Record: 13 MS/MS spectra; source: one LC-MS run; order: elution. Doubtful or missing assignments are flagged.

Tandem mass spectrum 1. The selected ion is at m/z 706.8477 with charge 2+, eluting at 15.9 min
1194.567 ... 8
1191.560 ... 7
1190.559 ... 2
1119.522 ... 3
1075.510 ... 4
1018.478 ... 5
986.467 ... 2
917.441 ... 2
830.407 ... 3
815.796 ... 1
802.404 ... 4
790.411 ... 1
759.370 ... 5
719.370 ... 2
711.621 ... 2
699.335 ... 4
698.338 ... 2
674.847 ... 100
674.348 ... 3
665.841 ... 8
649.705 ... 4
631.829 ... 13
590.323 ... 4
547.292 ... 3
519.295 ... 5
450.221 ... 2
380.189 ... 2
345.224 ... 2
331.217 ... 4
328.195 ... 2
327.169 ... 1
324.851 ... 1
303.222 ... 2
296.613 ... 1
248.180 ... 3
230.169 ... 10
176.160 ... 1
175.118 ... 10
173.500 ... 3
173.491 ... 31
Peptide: [+229.1629]-TSEM[+15.9949]EASSAVR [probable]
Fragment matches: 175.118 y1, 345.224 y3, 519.295 y5, 590.323 y6, 719.370 y7, 331.217 b1, 547.292 b3, 328.195 y3-NH3, 802.404 y8-CH4SO, 1018.478 y10-CH4SO, 759.370 b5-CH4SO, 830.407 b6-CH4SO, 917.441 b7-CH4SO, 1075.510 b9-CH4SO, 303.222 a1, 674.847 p-CH4SO²⁺, 698.338 p-NH3²⁺, 230.169 cleaved tag

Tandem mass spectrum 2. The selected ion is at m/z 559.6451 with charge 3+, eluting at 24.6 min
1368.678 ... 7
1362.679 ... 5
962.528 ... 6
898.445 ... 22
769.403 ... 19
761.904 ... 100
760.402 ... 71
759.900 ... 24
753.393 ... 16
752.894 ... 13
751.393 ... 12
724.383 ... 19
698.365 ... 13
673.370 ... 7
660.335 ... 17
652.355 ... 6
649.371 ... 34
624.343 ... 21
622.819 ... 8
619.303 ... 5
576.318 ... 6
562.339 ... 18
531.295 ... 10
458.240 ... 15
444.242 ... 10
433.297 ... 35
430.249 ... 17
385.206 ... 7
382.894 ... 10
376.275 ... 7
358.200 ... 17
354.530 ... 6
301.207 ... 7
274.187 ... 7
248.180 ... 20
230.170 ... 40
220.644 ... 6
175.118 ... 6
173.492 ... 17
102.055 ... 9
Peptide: [+229.1629]-AEERAELSEGK[+229.1629] [secure]
Fragment matches: 376.275 y1, 433.297 y2, 562.339 y3, 649.371 y4, 962.528 y7, 624.343 y9²⁺, 301.207 b1, 430.249 b2, 358.200 b4²⁺, 458.240 b6²⁺, 622.819 b9²⁺, 698.365 b4-NH3, 769.403 b5-NH3, 385.206 b5-NH3²⁺, 898.445 b6-NH3, 531.295 a3, 102.055 imm E, 230.170 cleaved tag

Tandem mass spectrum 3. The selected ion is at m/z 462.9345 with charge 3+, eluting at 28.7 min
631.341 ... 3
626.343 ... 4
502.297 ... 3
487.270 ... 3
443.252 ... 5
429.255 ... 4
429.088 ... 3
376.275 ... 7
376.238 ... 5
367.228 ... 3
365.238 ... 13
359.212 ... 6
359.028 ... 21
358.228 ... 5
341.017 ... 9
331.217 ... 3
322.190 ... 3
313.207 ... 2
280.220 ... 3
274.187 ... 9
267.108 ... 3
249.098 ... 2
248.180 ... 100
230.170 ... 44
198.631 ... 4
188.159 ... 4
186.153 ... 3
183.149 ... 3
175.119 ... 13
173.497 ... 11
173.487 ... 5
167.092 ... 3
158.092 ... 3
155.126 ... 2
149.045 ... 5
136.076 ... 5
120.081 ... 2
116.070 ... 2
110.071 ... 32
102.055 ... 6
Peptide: [+229.1629]-RQELEVEVR [probable]
Fragment matches: 175.119 y1, 274.187 y2, 502.297 y4, 631.341 y5, 322.190 b3²⁺, 443.252 b5²⁺, 158.092 y1-NH3, 626.343 b3-NH3, 102.055 imm E, 230.170 cleaved tag

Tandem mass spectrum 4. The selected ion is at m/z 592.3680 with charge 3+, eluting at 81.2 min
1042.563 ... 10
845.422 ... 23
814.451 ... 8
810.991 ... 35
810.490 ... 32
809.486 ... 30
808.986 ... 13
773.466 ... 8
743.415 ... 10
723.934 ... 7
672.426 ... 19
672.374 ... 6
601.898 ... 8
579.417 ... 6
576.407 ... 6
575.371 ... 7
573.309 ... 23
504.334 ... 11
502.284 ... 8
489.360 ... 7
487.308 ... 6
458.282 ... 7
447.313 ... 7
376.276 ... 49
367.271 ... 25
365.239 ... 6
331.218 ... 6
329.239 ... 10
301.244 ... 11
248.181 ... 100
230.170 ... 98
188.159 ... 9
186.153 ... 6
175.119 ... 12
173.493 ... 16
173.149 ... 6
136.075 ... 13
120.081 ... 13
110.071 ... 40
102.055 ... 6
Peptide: [+229.1629]-VEDVAALDK[+229.1629]K[+229.1629] [secure]
Fragment matches: 376.276 y1, 367.271 y2²⁺, 601.898 y7²⁺, 723.934 y9²⁺, 329.239 b1, 458.282 b2, 573.309 b3, 672.374 b4, 743.415 b5, 814.451 b6, 1042.563 b8, 301.244 a1, 102.055 imm E, 230.170 cleaved tag

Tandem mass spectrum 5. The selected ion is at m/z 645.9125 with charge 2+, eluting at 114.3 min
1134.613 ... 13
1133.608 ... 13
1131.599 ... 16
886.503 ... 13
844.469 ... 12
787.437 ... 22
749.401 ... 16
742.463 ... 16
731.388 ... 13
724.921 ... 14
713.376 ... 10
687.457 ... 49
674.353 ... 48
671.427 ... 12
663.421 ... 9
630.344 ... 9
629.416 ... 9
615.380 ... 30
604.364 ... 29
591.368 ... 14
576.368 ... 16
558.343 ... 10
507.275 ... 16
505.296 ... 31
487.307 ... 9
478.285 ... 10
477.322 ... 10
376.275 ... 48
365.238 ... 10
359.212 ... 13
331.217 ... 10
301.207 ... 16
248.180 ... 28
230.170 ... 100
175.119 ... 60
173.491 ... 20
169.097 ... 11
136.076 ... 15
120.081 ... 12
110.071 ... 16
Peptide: [+229.1629]-AFGVPLTK[+229.1629] [secure]
Fragment matches: 376.275 y1, 477.322 y2, 687.457 y4, 301.207 b1, 505.296 b3, 604.364 b4, 576.368 a4, 120.081 imm F, 230.170 cleaved tag
Likely co-fragmented peptide: [+229.1629]-ESIDLVLDR/2 at m/z 644.87, with 175.119 y1, 615.380 y5, 674.353 b4, 787.437 b5, 886.503 b6

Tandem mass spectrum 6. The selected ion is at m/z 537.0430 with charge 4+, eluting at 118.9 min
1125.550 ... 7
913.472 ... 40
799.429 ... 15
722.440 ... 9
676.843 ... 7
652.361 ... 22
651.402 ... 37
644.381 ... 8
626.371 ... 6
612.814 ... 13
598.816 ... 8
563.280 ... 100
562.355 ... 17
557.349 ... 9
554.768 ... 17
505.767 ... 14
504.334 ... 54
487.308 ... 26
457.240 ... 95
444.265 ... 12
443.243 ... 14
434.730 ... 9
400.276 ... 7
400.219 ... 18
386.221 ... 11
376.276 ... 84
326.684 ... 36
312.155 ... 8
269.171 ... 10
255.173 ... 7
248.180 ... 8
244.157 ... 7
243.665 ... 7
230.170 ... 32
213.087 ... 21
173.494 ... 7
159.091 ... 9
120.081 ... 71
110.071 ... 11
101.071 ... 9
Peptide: [+229.1629]-LGHDFNPDVQAAFQK[+229.1629] [secure]
Fragment matches: 376.276 y1, 504.334 y2, 651.402 y3, 722.440 y4, 400.276 b2, 269.171 b3²⁺, 652.361 b4, 326.684 b4²⁺, 799.429 b5, 400.219 b5²⁺, 913.472 b6, 457.240 b6²⁺, 505.767 b7²⁺, 1125.550 b8, 563.280 b8²⁺, 612.814 b9²⁺, 676.843 b10²⁺, 487.308 y2-NH3, 244.157 y2-NH3²⁺, 554.768 b8-NH3²⁺, 213.087 internal PD, 312.155 internal PDV, 101.071 imm Q, 110.071 imm H, 120.081 imm F, 230.170 cleaved tag

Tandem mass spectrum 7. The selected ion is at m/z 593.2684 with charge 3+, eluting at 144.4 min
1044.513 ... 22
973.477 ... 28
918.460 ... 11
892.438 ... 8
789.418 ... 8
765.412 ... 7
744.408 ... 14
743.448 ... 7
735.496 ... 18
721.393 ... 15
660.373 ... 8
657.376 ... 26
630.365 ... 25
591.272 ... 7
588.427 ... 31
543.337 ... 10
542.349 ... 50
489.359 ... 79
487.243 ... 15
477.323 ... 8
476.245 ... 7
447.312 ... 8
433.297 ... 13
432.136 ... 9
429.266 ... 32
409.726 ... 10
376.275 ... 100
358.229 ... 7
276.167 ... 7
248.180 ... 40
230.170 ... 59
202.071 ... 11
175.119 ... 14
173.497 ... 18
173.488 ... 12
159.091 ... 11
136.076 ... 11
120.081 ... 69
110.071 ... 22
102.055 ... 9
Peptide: [+42.0106]-MEGGFGSDFGSSGSGK[+229.1629] [uncertain]
Fragment matches: 376.275 y1, 433.297 y2, 102.055 imm E, 120.081 imm F, 230.170 cleaved tag

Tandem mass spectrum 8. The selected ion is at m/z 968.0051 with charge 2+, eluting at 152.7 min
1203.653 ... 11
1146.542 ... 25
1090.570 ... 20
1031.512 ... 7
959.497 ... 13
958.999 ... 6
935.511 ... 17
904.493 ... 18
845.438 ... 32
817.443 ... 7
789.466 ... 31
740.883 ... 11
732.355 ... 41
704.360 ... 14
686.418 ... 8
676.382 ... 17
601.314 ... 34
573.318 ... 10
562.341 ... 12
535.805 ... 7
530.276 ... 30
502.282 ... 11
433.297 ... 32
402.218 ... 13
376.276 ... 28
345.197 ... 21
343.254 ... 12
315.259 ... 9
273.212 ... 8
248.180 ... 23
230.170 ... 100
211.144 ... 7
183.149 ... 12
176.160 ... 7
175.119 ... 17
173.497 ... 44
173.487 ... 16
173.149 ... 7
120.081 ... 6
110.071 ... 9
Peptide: [+229.1629]-DGQAMLWDLNEGK[+229.1629] [secure]
Fragment matches: 376.276 y1, 433.297 y2, 562.341 y3, 676.382 y4, 789.466 y5, 904.493 y6, 1090.570 y7, 1203.653 y8, 345.197 b1, 402.218 b2, 530.276 b3, 601.314 b4, 732.355 b5, 845.438 b6, 1031.512 b7, 1146.542 b8, 502.282 a3, 573.318 a4, 704.360 a5, 817.443 a6, 958.999 p-H2O²⁺, 959.497 p-NH3²⁺, 230.170 cleaved tag

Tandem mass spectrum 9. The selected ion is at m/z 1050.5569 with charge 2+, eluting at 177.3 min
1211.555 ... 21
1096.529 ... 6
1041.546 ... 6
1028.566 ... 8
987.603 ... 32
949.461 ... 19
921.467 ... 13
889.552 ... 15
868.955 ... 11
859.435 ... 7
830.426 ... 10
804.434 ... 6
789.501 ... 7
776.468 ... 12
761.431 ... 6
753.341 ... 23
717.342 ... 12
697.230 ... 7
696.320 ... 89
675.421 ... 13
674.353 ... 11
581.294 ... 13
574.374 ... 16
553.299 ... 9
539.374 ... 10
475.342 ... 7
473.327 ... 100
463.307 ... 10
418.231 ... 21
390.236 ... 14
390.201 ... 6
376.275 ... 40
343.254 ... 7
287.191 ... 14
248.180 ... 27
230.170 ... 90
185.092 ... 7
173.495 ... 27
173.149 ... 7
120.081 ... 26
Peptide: [+229.1629]-GMYDGPVFDLTTTPK[+229.1629] [secure]
Fragment matches: 376.275 y1, 473.327 y2, 574.374 y3, 675.421 y4, 776.468 y5, 889.552 y6, 287.191 b1, 418.231 b2, 581.294 b3, 696.320 b4, 753.341 b5, 949.461 b7, 1096.529 b8, 1211.555 b9, 390.236 a2, 553.299 a3, 921.467 a7, 1041.546 p-H2O²⁺, 120.081 imm F, 230.170 cleaved tag

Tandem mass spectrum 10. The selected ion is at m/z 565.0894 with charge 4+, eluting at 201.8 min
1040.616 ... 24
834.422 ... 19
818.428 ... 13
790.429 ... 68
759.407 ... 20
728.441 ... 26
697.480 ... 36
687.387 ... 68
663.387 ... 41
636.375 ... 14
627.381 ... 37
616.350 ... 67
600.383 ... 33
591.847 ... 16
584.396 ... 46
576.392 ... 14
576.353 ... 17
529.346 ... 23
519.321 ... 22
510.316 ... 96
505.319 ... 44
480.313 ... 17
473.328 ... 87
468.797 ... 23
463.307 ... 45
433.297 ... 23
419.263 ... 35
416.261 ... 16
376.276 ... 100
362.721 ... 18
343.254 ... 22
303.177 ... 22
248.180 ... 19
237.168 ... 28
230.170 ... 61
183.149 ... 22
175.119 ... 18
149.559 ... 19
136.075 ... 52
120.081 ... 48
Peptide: [+229.1629]-IHFPLVTYAPIISAEK[+229.1629] [secure]
Fragment matches: 376.276 y1, 505.319 y2, 576.353 y3, 663.387 y4, 343.254 b1, 480.313 b2, 627.381 b3, 362.721 b4²⁺, 419.263 b5²⁺, 468.797 b6²⁺, 519.321 b7²⁺, 636.375 b9²⁺, 1040.616 y8-NH3, 510.316 b7-H2O²⁺, 591.847 b8-H2O²⁺, 120.081 imm F, 136.075 imm Y, 230.170 cleaved tag

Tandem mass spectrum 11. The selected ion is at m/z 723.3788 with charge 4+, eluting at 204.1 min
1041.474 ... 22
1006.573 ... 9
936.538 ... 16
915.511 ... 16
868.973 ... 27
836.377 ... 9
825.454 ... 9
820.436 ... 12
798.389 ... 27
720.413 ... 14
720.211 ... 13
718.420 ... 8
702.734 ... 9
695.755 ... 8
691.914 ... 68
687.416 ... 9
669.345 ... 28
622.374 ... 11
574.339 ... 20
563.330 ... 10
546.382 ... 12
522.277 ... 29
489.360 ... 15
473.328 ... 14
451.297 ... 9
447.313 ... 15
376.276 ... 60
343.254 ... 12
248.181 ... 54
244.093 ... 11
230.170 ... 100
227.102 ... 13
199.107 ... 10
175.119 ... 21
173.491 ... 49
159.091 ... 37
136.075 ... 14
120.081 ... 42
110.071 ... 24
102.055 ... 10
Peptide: [+229.1629]-YEFEQDLSEK[+229.1629]LTEQELQFR [secure]
Fragment matches: 175.119 y1, 563.330 y4, 820.436 y6, 825.454 y11²⁺, 868.973 y12²⁺, 522.277 b2, 669.345 b3, 798.389 b4, 1041.474 b6, 574.339 internal SEK[+229.1629], 102.055 imm E, 120.081 imm F, 136.075 imm Y, 230.170 cleaved tag

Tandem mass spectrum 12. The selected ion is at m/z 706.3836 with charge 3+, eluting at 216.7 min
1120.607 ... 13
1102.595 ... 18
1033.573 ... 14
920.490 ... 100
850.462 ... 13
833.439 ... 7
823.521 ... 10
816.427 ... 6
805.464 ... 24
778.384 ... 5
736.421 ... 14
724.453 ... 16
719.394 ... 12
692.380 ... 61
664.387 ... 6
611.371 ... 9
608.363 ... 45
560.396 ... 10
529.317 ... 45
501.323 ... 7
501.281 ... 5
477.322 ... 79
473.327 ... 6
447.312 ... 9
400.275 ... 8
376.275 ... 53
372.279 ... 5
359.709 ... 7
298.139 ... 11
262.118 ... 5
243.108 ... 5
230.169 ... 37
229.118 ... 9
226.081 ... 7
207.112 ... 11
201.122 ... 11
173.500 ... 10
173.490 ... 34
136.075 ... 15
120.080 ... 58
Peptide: [+229.1629]-GLEYLDLSFNQMTK[+229.1629] [secure]
Fragment matches: 376.275 y1, 477.322 y2, 608.363 y3, 736.421 y4, 850.462 y5, 400.275 b2, 529.317 b3, 692.380 b4, 805.464 b5, 920.490 b6, 1033.573 b7, 1120.607 b8, 719.394 y4-NH3, 359.709 y4-H2O²⁺, 833.439 y5-NH3, 1102.595 b8-H2O, 372.279 a2, 501.323 a3, 664.387 a4, 201.122 internal LS, 229.118 internal LD, 243.108 internal NQ, 262.118 internal FN, 120.080 imm F, 136.075 imm Y, 230.169 cleaved tag

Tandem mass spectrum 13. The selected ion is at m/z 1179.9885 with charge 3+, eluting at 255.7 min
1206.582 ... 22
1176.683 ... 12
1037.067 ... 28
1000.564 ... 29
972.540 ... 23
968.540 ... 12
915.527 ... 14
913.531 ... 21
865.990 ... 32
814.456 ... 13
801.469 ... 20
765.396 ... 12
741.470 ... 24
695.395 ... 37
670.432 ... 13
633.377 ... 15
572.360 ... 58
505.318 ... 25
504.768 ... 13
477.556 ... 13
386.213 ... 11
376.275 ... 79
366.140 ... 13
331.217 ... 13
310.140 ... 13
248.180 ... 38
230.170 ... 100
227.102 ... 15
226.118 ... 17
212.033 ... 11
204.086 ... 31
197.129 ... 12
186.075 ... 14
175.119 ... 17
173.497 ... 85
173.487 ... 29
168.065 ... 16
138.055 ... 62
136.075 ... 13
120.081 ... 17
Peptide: [+229.1629]-AGLSLK[+229.1629]DMDLVEVNEAFAPQYLAVEK[+229.1629] [probable]
Fragment matches: 376.275 y1, 505.318 y2, 1176.683 y8, 572.360 b7²⁺, 695.395 b9²⁺, 801.469 b11²⁺, 865.990 b12²⁺, 915.527 b13²⁺, 972.540 b14²⁺, 1037.067 b15²⁺, 120.081 imm F, 136.075 imm Y, 230.170 cleaved tag

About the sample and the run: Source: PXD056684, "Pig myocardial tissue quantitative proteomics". The sample comes from Sus scrofa domesticus. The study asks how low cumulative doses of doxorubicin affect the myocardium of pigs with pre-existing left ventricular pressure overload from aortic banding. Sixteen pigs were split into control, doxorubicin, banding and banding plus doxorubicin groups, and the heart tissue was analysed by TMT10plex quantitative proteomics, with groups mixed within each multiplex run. Recorded for this sample: strain: Large White; material: myocardial tissue. Protein digestion was performed with trypsin. Instrument: Orbitrap Fusion; fragmentation: HCD.